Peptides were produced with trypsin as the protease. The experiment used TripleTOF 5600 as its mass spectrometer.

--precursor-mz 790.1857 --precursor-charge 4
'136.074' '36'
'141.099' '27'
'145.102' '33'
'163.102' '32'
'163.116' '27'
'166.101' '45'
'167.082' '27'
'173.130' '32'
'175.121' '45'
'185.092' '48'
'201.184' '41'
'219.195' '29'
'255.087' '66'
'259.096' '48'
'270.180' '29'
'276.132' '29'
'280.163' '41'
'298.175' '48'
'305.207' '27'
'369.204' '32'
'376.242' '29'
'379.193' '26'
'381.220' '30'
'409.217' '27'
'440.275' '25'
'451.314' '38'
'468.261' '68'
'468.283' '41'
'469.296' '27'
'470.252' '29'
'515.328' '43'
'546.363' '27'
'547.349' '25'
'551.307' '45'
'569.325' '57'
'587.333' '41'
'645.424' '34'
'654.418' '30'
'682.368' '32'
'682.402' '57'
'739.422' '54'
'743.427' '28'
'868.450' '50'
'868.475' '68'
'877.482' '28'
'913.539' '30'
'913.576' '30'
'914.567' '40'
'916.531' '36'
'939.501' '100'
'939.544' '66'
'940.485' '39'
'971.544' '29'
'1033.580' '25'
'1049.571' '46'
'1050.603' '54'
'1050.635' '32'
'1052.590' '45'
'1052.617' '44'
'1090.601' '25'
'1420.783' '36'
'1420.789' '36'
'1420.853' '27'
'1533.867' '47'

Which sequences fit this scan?
[iTRAQ8plex]-YTIGEALFQPSLLGLEAHGIVEQLVR
Certainty: 99%

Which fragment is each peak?
- 136.074: immonium Y
- 175.121: y1
- 270.180: int. GIV
- 280.163: int. PSL-18
- 298.175: int. PSL
- 440.275: a1
- 468.283: b1
- 515.328: y4
- 551.307: b2-18
- 569.325: b2
- 654.418: a3
- 682.402: b3
- 739.422: b4
- 743.427: y6
- 868.475: b5
- 913.539: y8
- 939.501: b6
- 971.544: y18-17(2+)
- 1033.580: y9-17
- 1050.603: y9
- 1052.590: b7
- 1420.789: y13
- 1533.867: y14